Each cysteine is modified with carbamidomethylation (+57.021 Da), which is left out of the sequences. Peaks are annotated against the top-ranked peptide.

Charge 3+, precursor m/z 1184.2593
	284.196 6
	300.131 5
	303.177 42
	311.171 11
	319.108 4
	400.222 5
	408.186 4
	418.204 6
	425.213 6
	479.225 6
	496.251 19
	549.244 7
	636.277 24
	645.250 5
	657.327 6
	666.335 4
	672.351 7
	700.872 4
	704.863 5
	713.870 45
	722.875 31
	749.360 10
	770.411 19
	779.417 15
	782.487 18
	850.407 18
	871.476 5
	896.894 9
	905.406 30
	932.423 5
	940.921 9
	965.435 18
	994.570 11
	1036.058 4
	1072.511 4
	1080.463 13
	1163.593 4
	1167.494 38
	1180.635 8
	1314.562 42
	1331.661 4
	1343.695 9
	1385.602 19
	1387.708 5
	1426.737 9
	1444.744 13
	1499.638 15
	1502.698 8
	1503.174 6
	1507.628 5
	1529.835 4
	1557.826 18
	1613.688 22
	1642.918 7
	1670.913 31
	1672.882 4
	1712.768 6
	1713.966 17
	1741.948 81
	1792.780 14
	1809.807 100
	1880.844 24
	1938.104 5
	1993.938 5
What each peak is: y(2) +QR = 303.18; y(3) +D = 418.20; y(4) +M = 549.24; y(5) +S = 636.28; y(6) +L = 749.36; y(7) +T = 850.41; y(8) +D = 965.44; y(9) +D = 1080.46; y(10) +S = 1167.49; y(11) +F = 1314.56; y(12) +A = 1385.60; y(13) +N = 1499.64; y(14) +N = 1613.69; y(15) +V = 1712.77; y(16) +P = 1809.81; y(16) 2+ = 905.41; y(17) +A = 1880.84; y(17) 2+ = 940.92; y(18) +L = 1993.94; b(3) +LGL = 284.20; b(8) = 782.49; b(10) +PD = 994.57; b(12) +GE = 1180.64; b(13) +Y = 1343.70; b(13) 2+ = 672.35; b(14) +T = 1444.74; b(14) 2+ = 722.88; b(15) +L = 1557.83; b(15) 2+ = 779.42; b(16) +L = 1670.91; b(17) +A = 1741.95; b(17) 2+ = 871.48; y(16)-NH3 = 1792.78; y(16)-NH3 2+ = 896.89; b(14)-H2O = 1426.74; b(14)-H2O 2+ = 713.87; b(15)-H2O 2+ = 770.41; a(15) = 1529.84; a(16) = 1642.92; internal NNA = 300.13; internal PVN = 311.17; internal PVNN = 425.21; internal PVNNA = 496.25
Suggested sequence: LGLASALRPDGEYTLLAPVNNAFSDDTLSMDQR, secure, 99%
Modified residues: none
Molecular formula: C153H244N42O53S
Monoisotopic mass: 3549.7410 Da
Mass error: +4.3 ppm
Explained intensity: 88%
Protein's organism: Homo sapiens

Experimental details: Sample origin: Homo sapiens. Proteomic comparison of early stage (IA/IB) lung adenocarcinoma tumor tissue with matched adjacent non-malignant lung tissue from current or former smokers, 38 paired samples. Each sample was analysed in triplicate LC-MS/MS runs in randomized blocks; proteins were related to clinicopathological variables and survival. Conditions of this sample: material: lung tissue; clinical group: lung adenocarcinoma tumor; method: nanoLC-MS/MS, Q Exactive Plus, data-dependent, label-free. Fragmentation method: HCD.